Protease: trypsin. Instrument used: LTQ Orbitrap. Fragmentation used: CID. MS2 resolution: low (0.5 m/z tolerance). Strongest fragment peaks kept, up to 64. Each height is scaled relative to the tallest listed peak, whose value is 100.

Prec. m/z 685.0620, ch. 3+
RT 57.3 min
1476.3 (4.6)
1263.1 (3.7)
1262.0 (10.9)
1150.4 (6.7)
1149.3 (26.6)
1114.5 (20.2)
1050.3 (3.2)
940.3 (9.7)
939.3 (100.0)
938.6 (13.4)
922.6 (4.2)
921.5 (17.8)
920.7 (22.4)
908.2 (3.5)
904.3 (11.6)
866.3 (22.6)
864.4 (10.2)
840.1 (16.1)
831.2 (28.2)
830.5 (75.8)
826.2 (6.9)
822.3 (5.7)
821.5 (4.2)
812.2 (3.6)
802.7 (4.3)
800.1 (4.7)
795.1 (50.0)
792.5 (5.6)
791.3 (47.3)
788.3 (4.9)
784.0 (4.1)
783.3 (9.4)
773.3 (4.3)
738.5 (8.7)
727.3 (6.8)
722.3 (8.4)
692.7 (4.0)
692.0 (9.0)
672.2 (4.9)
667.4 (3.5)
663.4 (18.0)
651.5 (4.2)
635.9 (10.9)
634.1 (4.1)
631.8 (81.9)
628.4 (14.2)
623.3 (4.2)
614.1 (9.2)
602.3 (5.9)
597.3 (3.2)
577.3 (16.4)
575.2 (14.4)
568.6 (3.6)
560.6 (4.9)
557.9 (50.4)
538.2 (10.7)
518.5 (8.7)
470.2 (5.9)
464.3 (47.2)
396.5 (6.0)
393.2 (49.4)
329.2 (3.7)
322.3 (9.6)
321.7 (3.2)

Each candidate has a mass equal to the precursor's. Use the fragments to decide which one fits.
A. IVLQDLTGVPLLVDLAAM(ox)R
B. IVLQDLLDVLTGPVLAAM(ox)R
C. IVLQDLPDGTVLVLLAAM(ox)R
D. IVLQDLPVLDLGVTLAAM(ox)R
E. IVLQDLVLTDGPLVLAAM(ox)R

The answer is A. Matched b and y ion counts: 19 for A, 10 for B, 7 for C, 7 for D and 7 for E.

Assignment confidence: 99%
What each peak is:
* 322.3 = y2
* 393.2 = y3
* 464.3 = y4
* 470.2 = b9^2
* 518.5 = b10^2
* 557.9 = y10^2
* 575.2 = b11^2
* 577.3 = y5
* 631.8 = b12^2
* 635.9 = y12^2
* 692.0 = y6
* 773.3 = y7-H2O
* 783.3 = b7
* 791.3 = y7
* 792.5 = y7 isotope
* 795.1 = b15^2
* 830.5 = b16^2
* 840.1 = b8
* 864.4 = y16^2
* 866.3 = b17^2
* 904.3 = y8
* 920.7 = y17^2
* 939.3 = b9
* 940.3 = b9 isotope
* 1114.5 = y10